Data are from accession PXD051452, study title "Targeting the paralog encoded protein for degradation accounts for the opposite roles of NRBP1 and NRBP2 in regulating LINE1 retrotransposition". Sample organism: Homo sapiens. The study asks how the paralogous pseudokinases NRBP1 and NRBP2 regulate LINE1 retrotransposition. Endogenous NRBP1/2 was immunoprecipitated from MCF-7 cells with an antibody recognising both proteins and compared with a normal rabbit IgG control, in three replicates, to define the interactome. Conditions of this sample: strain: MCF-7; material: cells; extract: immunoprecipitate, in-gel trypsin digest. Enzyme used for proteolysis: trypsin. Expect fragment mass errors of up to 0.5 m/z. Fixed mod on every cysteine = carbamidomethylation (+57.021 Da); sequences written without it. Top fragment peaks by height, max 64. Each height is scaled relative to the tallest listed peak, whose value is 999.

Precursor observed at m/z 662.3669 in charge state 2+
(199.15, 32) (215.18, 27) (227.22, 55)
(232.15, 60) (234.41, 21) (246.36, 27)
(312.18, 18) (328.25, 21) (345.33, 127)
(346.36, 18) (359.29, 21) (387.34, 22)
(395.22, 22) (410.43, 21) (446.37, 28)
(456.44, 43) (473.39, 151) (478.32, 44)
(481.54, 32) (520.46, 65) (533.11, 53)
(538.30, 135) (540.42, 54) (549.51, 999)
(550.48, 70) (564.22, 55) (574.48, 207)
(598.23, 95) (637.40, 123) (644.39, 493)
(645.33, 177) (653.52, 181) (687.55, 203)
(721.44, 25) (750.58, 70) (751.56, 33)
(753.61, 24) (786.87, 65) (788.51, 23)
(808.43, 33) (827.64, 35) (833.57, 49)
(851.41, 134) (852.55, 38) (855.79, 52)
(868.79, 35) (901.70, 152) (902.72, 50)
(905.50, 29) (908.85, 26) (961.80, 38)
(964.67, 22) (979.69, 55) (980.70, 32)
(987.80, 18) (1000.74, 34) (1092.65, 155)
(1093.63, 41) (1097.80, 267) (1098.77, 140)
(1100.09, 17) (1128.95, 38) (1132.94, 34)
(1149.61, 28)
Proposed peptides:
  [Delta:H(2)C(2)]-EAPVDVLTQIGR - 0.85
PTMs: an acetaldehyde adduct on the N-terminus | Intensity explained: 68% | Protein match: Voltage-gated monoatomic cation channel TMEM109 (TMEM109, Q9BVC6) | Organism: Homo sapiens | Neutral mass: 1322.719 Da | Order not shown by the fragments: E1-A2
Annotation: 549.51 [y10^2] | 1097.80 [y10] | 574.48 [y5] | 687.55 [y6] | 653.52 [precursor-H2O^2] | 1092.65 [b10] | 901.70 [y8] | 473.39 [y4] | 1098.77 [y10+i] | 538.30 [b5] | 851.41 [b8] | 345.33 [y3] | 637.40 [b6] | 750.58 [b7] | 520.46 [b5-H2O] | 232.15 [y2] | 227.22 [b2] | 979.69 [b9] | 902.72 [y8+i] | 833.57 [b8-H2O] | 456.44 [y4-NH3] | 1093.63 [b10+i] | 852.55 [b8+i] | 1000.74 [y9] | 751.56 [b7+i] | 980.70 [b9+i] | 199.15 [a2] | 1149.61 [b11] | 215.18 [y2-NH3] | 395.22 [a4] | 328.25 [y3-NH3]